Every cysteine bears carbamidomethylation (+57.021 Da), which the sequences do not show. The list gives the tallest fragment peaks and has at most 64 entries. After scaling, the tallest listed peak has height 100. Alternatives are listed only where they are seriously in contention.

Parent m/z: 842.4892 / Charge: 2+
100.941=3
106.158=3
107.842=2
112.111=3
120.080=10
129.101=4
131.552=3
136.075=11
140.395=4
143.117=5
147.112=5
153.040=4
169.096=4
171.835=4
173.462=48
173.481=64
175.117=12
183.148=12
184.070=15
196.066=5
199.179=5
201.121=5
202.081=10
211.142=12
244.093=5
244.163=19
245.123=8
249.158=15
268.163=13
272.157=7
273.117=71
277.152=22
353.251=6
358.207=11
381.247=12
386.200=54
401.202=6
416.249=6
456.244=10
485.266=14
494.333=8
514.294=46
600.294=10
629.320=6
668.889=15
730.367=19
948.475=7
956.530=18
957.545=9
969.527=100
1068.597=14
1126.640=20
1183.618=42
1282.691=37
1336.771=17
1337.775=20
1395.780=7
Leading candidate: IYAPLGLLLTDPIER (0.99)
Modified residues: none | Monoisotopic mass: 1682.9607 Da | Precursor error: +1.9 ppm | Cleavages seen: 8 of 14 | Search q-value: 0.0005 | Organism: Labeo rohita
Interpreted peaks: 136.075 is immonium Y | 175.117 is y1 | 249.158 is a2 | 268.163 is internal PLG | 277.152 is b2 | 381.247 is internal PLGL | 494.333 is internal PLGLL | 514.294 is y4 | 629.320 is y5 | 668.889 is y12++ | 730.367 is y6 | 956.530 is y8 | 1126.640 is y10 | 1336.771 is y12 | 1337.775 is y12 13C

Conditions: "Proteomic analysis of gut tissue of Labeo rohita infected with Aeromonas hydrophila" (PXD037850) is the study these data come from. The sample comes from Labeo rohita. Experimental condition: material: intestine tissue; treatment: vehicle (PBS injection); time: 48 hours post infection. The proteins had been digested by trypsin. Measured on Orbitrap Fusion (HCD).